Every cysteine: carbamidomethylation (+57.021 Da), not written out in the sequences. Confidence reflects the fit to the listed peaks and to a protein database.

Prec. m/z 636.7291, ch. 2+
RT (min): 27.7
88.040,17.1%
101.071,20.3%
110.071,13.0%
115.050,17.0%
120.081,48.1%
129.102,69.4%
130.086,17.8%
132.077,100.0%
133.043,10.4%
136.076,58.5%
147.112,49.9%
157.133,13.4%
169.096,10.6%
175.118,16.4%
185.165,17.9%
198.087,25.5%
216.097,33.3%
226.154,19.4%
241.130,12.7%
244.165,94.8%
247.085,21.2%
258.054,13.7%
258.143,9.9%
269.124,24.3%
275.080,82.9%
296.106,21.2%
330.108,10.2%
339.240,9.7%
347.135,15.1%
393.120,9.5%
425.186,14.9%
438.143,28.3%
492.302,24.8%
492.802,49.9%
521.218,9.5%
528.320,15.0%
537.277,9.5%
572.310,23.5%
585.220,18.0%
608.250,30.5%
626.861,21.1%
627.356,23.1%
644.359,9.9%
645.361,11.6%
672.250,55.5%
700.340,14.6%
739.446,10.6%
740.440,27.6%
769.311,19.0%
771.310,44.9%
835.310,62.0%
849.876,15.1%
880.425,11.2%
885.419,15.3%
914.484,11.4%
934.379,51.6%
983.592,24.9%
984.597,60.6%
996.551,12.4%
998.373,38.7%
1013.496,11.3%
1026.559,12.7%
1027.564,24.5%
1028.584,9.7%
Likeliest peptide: NCYYSCMM(+15.99)K
Match confidence: tentative, 55%
Could also be: NCYYSCM(+15.99)MK [tentative, 45%]
Protein: Putative odorant binding protein 9 (OBP09, G8B1L4); Protein positions: 61-69; Protein's organism: Nasonia vitripennis
Assignments under the best match: [(147.11, "y(1)+"), (425.19, "y(3)+"), (585.22, "y(4)+"), (672.25, "y(5)+"), (835.31, "y(6)+"), (998.37, "y(7)+"), (275.08, "b(2)+"), (438.14, "b(3)+"), (129.10, "y(1)-H2O+"), (130.09, "y(1)-NH3+"), (521.22, "y(4)-CH4SO+"), (608.25, "y(5)-CH4SO+"), (771.31, "y(6)-CH4SO+"), (934.38, "y(7)-CH4SO+"), (258.05, "b(2)-NH3+"), (247.09, "a(2)+"), (133.04, "imm. C(cam)"), (136.08, "imm. Y")]

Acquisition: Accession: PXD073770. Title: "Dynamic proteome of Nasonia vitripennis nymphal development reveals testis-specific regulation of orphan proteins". Species of origin: Nasonia vitripennis. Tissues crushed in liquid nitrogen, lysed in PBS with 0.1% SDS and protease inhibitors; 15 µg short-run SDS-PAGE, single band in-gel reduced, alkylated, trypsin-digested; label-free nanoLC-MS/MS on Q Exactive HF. Digestion protease: trypsin. Data acquired on Q Exactive HF.